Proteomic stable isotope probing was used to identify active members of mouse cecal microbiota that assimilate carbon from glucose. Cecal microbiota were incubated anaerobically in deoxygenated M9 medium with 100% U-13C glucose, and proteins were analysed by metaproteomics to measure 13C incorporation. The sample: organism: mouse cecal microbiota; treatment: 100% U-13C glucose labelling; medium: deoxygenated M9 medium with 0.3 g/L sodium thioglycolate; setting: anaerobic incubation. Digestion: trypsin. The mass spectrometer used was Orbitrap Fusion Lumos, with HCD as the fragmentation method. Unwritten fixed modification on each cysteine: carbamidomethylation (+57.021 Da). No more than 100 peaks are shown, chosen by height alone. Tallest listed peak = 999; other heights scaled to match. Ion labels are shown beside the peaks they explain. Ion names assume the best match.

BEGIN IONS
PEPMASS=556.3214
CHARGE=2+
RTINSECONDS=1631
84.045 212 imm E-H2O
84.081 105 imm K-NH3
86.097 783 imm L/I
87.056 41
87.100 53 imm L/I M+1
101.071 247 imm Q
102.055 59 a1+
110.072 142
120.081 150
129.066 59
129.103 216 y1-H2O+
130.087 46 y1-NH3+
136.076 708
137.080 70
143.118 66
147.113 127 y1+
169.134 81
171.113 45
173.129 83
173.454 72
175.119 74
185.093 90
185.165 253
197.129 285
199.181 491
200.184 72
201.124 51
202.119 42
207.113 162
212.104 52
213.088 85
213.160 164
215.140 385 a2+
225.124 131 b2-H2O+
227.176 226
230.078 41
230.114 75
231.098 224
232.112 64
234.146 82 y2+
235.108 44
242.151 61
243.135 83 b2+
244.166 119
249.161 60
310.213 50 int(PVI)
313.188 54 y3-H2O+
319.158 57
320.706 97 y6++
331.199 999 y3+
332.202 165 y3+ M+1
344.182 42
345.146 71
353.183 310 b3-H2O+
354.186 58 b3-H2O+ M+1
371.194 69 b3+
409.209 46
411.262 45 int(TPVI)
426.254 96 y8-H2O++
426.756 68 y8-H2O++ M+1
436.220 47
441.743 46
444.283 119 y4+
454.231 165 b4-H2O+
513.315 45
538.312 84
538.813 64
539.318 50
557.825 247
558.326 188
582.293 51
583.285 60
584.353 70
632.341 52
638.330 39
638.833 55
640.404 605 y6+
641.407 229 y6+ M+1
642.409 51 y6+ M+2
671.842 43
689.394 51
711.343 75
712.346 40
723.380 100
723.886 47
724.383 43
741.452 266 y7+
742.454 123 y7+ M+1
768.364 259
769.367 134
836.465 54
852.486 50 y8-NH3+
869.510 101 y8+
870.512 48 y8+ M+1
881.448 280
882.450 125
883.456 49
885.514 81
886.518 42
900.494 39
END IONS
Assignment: ELQTPVIPSK
Probability: 0.99
Molecular formula: C50H86N12O16; Calculated monoisotopic mass: 1110.6285 Da; Precursor error: -0.2 ppm; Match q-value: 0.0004; Residues whose order the peaks leave open: E1-L2, P5-V6